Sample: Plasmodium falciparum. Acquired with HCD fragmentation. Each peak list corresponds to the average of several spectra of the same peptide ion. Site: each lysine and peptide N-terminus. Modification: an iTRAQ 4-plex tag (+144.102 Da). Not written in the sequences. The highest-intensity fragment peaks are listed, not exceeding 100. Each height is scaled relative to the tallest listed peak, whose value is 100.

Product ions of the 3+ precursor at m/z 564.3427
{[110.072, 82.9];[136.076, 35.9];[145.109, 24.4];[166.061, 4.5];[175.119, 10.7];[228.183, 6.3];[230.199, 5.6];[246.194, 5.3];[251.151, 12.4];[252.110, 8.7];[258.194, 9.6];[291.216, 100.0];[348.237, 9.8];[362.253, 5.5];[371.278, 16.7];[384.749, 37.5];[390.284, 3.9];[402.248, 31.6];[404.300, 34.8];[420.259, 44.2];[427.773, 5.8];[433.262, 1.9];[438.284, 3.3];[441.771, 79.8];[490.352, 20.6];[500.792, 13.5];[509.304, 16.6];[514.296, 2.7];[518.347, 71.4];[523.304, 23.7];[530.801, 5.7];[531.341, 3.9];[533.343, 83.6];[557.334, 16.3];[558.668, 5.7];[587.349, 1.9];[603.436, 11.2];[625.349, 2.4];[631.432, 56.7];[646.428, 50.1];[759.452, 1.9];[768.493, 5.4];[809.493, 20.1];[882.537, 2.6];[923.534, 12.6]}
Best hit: ILFLHNYLLEK
Est. probability: 99%
Runners-up: none
PTMs: only the fixed ones
Chemical formula: C77[13C]6H131N17[15N]2O18
Calculated mass: 1690.0061 Da
Peak identities: 110.07 (Imm-H); 136.08 (Imm-Y); 145.11 (cleaved tag); 230.20 (a1); 251.15 (internal LH); 252.11 (internal HN); 258.19 (b1); 291.22 (y1); 371.28 (b2); 384.75 (b5^2+); 402.25 (y2-H2O); 420.26 (y2); 433.26 (b6-NH3^2+); 441.77 (b6^2+); 490.35 (a3); 514.30 (b7-H2O^2+); 518.35 (b3); 523.30 (b7^2+); 530.80 (y7^2+); 533.34 (y3); 558.67 (precursor-NH3^3+); 603.44 (a4); 631.43 (b4); 646.43 (y4); 768.49 (b5); 809.49 (y5); 882.54 (b6); 923.53 (y6)